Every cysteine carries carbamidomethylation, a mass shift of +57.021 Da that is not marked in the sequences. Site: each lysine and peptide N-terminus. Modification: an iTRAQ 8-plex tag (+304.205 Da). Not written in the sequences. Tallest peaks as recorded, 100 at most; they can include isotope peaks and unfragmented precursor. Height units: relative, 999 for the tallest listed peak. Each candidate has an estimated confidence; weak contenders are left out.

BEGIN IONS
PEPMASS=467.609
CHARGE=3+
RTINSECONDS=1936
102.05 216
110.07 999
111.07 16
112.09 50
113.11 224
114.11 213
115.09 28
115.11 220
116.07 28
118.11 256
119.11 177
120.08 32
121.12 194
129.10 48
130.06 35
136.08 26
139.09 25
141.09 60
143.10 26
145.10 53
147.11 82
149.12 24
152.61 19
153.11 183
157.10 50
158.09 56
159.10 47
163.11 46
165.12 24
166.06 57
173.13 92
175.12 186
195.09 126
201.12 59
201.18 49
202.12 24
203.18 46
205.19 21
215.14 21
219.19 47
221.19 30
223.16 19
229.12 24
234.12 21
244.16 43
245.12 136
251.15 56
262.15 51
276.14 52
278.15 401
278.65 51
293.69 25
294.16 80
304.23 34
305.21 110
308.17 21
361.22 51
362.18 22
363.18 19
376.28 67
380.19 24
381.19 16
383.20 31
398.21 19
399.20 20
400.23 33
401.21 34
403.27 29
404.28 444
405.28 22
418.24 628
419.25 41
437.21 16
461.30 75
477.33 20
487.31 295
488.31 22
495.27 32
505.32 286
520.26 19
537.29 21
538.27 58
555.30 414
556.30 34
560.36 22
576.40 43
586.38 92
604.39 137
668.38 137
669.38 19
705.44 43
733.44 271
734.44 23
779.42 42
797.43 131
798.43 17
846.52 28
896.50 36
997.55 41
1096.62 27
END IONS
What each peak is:
110.07,imm(H)
418.24,y4
404.28,b1
555.30,y5
278.15,y5²⁺
487.31,b2-H2O
505.32,b2
733.44,b4
118.11,reporter
113.11,reporter
115.11,reporter
102.05,imm(E)
114.11,reporter
121.12,reporter
175.12,y1
119.11,reporter
668.38,y6
604.39,b3
245.12,y2-NH3
797.43,y7
195.09,HG internal
586.38,b3-H2O
173.13,TV-CO internal
294.16,HGV internal
376.28,a1
201.12,TV internal
538.27,y5-NH3
251.15,IH internal
158.09,y1-NH3
262.15,y2
361.22,y3
278.65,y5²⁺ M+1
112.09,imm(R-NH3)
157.10,GV internal
129.10,GV-CO internal
576.40,a3
705.44,a4
779.42,y7-H2O
997.55,y9
896.50,y8
401.21,y4-NH3
556.30,y5 M+1
400.23,y4-H2O
846.52,b5
229.12,VE internal
380.19,EIH internal
734.44,b4 M+1
405.28,b1 M+1
362.18,EIH-H2O internal
488.31,b2-H2O M+1
537.29,y5-H2O
308.17,IHG internal
477.33,a2
223.16,IH-CO internal
669.38,y6 M+1
798.43,y7 M+1
381.19,HGVS internal
111.07,imm(H) M+1
437.21,EIHG internal
Top hit: VTVEIHGVSR, high, 99%
Explained intensity: 82%
Neutral mass: 1399.805 Da
Order not fixed by the main ion series: none

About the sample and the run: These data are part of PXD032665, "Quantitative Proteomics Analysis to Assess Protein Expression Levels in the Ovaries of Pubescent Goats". The sample originates from Capra hircus. Sample conditions: strain: Anhui white goat; material: ovary; itraq mix: prepubertal and pubertal ovaries. Proteins were subjected to digestion with trypsin. MS instrument: Q Exactive HF.